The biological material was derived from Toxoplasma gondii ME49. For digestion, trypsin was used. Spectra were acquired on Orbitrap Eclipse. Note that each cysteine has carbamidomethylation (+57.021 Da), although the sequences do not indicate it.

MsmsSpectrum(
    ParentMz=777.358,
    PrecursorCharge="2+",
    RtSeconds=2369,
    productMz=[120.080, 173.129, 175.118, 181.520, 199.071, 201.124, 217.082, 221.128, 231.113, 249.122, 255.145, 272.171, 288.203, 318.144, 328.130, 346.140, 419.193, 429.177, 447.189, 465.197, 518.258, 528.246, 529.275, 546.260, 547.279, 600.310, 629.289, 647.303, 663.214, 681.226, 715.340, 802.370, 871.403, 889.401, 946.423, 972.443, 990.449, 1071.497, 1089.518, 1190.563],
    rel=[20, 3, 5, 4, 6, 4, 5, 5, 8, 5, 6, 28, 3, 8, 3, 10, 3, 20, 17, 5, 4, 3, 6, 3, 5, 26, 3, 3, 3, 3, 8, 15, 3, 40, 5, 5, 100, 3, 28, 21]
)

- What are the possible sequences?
  ESFTVTSSDAGAEPR [99%]

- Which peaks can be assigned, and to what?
  990.449 [y10], 889.401 [y9], 1089.518 [y11], 272.171 [y2], 600.310 [y6], 1190.563 [y12], 120.080 [immonium F], 447.189 [b4-H2O], 802.370 [y8], 346.140 [b3-H2O], 231.113 [internal FT-H2O], 715.340 [y7], 529.275 [y5], 199.071 [b2-H2O], 255.145 [y2-NH3], 465.197 [b4], 221.128 [internal FT-CO], 972.443 [y10-H2O], 217.082 [b2], 249.122 [internal FT], 175.118 [y1], 201.124 [internal TV], 647.303 [b6-H2O], 173.129 [internal TV-CO], 546.260 [b5-H2O], 1071.497 [y11-H2O]

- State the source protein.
  Phosphofructokinase domain-containing protein (TGME49_281400, S8F3K1), residues 1590 to 1604.

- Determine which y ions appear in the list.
  y1, y2, y5, y6, y7, y8, y9, y10, y11 and y12.